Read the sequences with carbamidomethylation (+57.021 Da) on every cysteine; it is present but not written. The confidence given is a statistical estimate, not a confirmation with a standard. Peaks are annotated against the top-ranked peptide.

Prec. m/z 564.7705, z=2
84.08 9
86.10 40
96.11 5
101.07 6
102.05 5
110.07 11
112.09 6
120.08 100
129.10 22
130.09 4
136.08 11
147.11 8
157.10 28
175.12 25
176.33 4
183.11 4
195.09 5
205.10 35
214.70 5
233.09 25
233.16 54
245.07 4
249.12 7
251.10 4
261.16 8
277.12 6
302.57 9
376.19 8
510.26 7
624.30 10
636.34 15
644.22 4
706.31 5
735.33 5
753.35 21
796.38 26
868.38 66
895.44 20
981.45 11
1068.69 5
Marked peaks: 175.12 (y(1)); 510.26 (y(4)); 624.30 (y(5)); 753.35 (y(6)); 868.38 (y(7)); 981.45 (y(8)); 261.16 (b(2)); 376.19 (b(3)); 735.33 (y(6)-H2O); 233.16 (a(2)); 245.07 (internal DE); 86.10 (Imm-L/I); 102.05 (Imm-E); 112.09 (Imm-R-NH3); 120.08 (Imm-F); 136.08 (Imm-Y)
Assignment: FLDENTYAR
Reliability: 99%
Alternatives: none
Modifications: none
Molecular formula: C50H73N13O17
Calculated mass: 1127.5247 Da
Error: +1.5 ppm
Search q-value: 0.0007
From protein: 26S proteasome regulatory subunit RPN1 (ASPBRDRAFT_128498, A0A1L9UFP5)
Organism: Aspergillus brasiliensis
Observed mass: 1127.526 Da
Residues the ladder does not order: T6-A8

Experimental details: Biological source: Aspergillus brasiliensis CBS 101740. Sample details: strain: CBS 101740; material: conidia; treatment: pulsed light; dose: 1.24 J/cm2. Protease used: trypsin. The peptides were measured on Q Exactive HF.